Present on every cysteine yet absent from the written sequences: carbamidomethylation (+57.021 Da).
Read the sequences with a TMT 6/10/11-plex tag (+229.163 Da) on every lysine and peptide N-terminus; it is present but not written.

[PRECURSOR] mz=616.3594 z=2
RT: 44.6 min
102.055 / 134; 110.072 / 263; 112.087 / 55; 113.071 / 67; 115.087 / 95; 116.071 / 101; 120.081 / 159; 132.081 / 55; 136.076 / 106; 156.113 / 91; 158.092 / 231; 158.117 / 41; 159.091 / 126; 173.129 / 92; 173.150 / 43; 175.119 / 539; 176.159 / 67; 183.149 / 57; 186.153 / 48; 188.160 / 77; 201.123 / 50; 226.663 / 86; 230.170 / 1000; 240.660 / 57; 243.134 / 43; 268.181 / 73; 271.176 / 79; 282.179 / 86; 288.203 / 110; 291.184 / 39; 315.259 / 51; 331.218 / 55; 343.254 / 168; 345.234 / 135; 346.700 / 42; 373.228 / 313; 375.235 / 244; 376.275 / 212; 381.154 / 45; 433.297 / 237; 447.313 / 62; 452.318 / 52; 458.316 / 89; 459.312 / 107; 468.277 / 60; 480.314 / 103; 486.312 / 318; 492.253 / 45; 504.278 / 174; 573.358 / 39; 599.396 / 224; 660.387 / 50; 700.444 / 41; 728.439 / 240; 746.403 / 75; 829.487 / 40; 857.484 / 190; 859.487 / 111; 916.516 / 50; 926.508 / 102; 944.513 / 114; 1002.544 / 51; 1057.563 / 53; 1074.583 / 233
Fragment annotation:
ion	m/z
Imm-E	102.055
Imm-R-NH3	112.087
y1-NH3	158.092
internal SL-CO	173.129
y1	175.119
internal SL	201.123
tag ion	230.170
internal LE	243.134
y2-NH3	271.176
y2	288.203
a1	345.234
b1	373.228
y3	375.235
a2	458.316
b2	486.312
y4	504.278
b3	599.396
a4	700.444
b4	728.439
y6	746.403
a5	829.487
b5	857.484
y7	859.487
a6	916.516
b6-H2O	926.508
b6	944.513
Assignment: E[Methyl]ILEESLR
Match confidence: fairly confident, 90%
Modified residues: methylation on E1 | Elemental formula: C51[13C]4H95N12[15N]O18 | Theoretical neutral mass: 1230.7023 Da | Explained intensity: 58% | Cleavages seen: 7 of 7 | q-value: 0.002 | Protein: Programmed cell death 6-interacting protein (Pdcd6ip, Q9WU78) | Location: 449-456 | Observed mass: 1230.704 Da | Order taken from the database: none

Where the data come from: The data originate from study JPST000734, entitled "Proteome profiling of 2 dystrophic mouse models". The sample derives from Mus musculus. The sample: strain: C57BL/6 background; material: tibialis anterior muscle; health: mixed: healthy and Duchenne muscular dystrophy models; multiplexed genotypes: wild type, mdx, mdx52 (3 mice each); fraction: IEF fraction 50. Protease used: trypsin. Spectra were acquired by HCD fragmentation; the instrument was Q Exactive.